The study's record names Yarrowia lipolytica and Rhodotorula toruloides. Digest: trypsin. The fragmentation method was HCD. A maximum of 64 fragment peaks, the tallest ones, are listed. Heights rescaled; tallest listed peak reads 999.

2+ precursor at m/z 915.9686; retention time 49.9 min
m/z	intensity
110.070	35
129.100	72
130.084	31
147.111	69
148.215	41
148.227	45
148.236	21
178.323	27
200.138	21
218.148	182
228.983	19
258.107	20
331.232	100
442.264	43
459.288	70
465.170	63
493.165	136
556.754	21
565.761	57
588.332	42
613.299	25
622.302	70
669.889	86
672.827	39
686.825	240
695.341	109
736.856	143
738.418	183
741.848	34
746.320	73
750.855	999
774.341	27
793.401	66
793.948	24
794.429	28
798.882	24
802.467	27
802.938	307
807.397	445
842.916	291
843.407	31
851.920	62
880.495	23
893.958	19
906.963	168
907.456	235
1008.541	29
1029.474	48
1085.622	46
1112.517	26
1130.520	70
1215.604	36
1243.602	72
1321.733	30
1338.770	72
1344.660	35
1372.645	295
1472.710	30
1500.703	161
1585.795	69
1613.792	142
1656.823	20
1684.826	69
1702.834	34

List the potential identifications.
[Gln->pyro-Glu]-QDEHPRPSVTLEQLAK, probability 0.99

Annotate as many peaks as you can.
{"b13++": 750.855, "b14++": 807.397, "y14++": 802.938, "b12": 1372.645, "b15++": 842.916, "b12++": 686.825, "p-NH3++": 907.456, "y13++": 738.418, "y2": 218.148, "p-H2O++": 906.963, "b13": 1500.703, "b14": 1613.792, "b4": 493.165, "y3": 331.232, "y12++": 669.889, "b6": 746.320, "b11": 1243.602, "y1-H2O": 129.100, "y12": 1338.770, "b11++": 622.302, "y4": 459.288, "b10": 1130.520, "y1": 147.111, "b15": 1684.826, "a14": 1585.795, "a4": 465.170, "b10++": 565.761, "b9": 1029.474, "y10": 1085.622, "y4-NH3": 442.264, "y5": 588.332, "a11": 1215.604, "H immonium": 110.070, "b13-H2O++": 741.848, "y1-NH3": 130.084, "a13": 1472.710, "y12-NH3": 1321.733, "y14-NH3++": 794.429, "y7": 802.467, "b10-H2O": 1112.517, "b11-H2O++": 613.299, "b14-NH3++": 798.882, "y2-H2O": 200.138, "b10-H2O++": 556.754, "int(EQ)": 258.107, "a15": 1656.823}

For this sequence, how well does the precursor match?
Computed m/z 915.9709, giving -2.5 ppm error.

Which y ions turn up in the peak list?
y1, y2, y3, y4, y5, y7, y10, y12, y13 and y14.

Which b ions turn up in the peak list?
b4, b6, b9, b10, b11, b12, b13, b14 and b15.